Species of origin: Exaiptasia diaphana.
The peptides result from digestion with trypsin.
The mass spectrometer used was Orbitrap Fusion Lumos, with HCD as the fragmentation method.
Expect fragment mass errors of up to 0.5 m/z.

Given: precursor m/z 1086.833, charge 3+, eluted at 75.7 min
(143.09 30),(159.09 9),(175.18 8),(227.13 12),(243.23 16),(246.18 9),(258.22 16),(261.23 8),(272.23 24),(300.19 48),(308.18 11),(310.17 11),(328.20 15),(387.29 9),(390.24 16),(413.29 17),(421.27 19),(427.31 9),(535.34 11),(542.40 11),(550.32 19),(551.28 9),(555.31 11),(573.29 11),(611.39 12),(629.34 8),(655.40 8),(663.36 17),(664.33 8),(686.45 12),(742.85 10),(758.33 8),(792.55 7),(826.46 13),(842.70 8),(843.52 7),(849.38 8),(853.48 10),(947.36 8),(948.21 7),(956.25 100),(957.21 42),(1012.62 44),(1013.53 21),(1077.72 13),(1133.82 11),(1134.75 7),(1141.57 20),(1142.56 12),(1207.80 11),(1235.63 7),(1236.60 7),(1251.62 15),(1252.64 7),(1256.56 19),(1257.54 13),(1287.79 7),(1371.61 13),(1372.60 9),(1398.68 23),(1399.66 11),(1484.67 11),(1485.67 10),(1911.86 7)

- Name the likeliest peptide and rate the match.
  TGVEGELC[+57.0215]FLEIPETVLDDEGEYKC[+57.0215]EAR [99%]

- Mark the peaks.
  175.18 y1
246.18 y2
535.34 y4
663.36 y5
826.46 y6
1141.57 y9
1256.56 y10
1371.61 y11
1484.67 y12
742.85 y12^2
792.55 y13^2
956.25 y16^2
1133.82 y19^2
159.09 b2
258.22 b3
387.29 b4
573.29 b6
1235.63 b11
555.31 b6-H2O
686.45 b7 or y11^2
1012.62 y17^2 or y8
664.33 y5 M+1
1142.56 y9 M+1
1257.54 y10 M+1
1372.60 y11 M+1
1485.67 y12 M+1

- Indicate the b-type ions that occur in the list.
  b2, b3, b4, b6 and b11.

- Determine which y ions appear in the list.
  y1, y2, y4, y5, y6, y9, y10, y11, y12, y13, y16 and y19.